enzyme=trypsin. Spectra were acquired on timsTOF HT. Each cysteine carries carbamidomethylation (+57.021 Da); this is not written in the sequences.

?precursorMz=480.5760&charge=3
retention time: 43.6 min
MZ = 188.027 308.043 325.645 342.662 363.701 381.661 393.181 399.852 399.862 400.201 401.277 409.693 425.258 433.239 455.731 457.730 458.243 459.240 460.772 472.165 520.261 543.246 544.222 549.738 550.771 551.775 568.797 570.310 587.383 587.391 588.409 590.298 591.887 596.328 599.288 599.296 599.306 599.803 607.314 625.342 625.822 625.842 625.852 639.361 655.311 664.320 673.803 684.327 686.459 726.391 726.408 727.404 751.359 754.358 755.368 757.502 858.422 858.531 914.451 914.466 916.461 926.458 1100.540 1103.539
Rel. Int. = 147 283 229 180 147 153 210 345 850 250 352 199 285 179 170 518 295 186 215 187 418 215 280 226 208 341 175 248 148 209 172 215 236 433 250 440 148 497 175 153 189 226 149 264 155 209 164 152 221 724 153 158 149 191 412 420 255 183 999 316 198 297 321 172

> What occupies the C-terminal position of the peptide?
The residue is arginine (R).

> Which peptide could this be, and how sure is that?
1. LEPWGMSVDHLR (prob. 99%)

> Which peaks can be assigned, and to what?
mz,ion
363.701,y6++
425.258,y3+
457.730,y8++
550.771,y9++
590.298,y10-H2O++
599.296,y10++
599.803,y10++ isotope
639.361,y5+
655.311,y11-NH3++
726.391,y6+
914.451,y8+
1100.540,y9+

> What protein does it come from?
UBC core domain-containing protein (NEF87_003384, A0ABY6HXC4), residues 29 to 40.

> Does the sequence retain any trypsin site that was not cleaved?
There are none.

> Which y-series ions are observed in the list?
y3, y5, y6, y8, y9 and y10.